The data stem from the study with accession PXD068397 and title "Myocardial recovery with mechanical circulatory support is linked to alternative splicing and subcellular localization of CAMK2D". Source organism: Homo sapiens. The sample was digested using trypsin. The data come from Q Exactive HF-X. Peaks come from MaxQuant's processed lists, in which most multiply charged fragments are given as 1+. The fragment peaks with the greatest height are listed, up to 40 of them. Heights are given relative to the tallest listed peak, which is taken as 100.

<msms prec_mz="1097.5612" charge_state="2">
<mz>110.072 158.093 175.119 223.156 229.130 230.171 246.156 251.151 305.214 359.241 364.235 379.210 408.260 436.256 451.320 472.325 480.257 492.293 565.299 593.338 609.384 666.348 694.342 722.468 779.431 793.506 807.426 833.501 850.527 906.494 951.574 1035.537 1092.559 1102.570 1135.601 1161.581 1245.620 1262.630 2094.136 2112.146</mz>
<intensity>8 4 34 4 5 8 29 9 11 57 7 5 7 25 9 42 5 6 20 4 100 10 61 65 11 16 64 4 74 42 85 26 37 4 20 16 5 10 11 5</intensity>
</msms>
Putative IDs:
1. [+304.2071]-MEEIVEGC[+47.9847]TGALHILAR (0.90)
PTMs: a TMTpro tag on the N-terminus and trioxidation on C8
Elemental formula: C86[13C]7H157N23[15N]2O31S2
Theoretical neutral mass: 2193.1094 Da
Precursor mass error: -0.7 ppm
Intensity explained: 90%
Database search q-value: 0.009
Measured neutral mass: 2193.108 Da
Annotated peaks: 609.384 -> y5+, 951.574 -> y9+, 850.527 -> y8+, 722.468 -> y6+, 807.426 -> b4+, 694.342 -> b3+, 359.241 -> y3+, 472.325 -> y4+, 906.494 -> b5+, 1092.559 -> b7+, 175.119 -> y1+, 246.156 -> y2+, 1035.537 -> b6+, 436.256 -> b1+, 565.299 -> b2+, 793.506 -> y7+, 779.431 -> a4+, 305.214 -> cleaved tag, 666.348 -> a3+, 251.151 -> internal LH, 110.072 -> H immonium, 408.260 -> a1+, 364.235 -> internal LHI, 229.130 -> y2-NH3+, 379.210 -> internal GALH, 833.501 -> y8-NH3+, 223.156 -> internal LH-CO, 158.093 -> y1-NH3+, 1102.570 -> y10+